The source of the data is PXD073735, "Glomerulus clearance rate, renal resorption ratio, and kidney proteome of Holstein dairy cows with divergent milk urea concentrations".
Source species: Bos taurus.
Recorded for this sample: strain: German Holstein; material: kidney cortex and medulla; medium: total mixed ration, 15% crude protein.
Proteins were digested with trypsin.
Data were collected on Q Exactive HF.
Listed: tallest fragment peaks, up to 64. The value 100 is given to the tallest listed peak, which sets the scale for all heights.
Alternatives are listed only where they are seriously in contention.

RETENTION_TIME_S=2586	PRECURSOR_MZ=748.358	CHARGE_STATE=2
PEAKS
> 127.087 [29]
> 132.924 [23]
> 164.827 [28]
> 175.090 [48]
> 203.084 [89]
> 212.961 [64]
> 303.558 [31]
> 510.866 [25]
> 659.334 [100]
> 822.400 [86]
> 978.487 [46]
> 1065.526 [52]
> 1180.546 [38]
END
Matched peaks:
| m/z | ion |
|---|---|
| 659.33 | y7+ |
| 822.40 | y8+ |
| 978.49 | y10+ |
| 1065.53 | y11+ |
| 1180.55 | y12+ |
| 203.08 | b2+ |
| 175.09 | a2+ |
Best match: AMLDSGVYPSGSPSK
Confidence: 90%
Molecular formula: C64H102N16O23S
Backbone bonds with an ion: 6 of 14
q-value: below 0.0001
Protein: SNARE-associated protein Snapin (SNAPIN, A4FUG0)
Taxon: Bos taurus
Observed mass: 1494.701 Da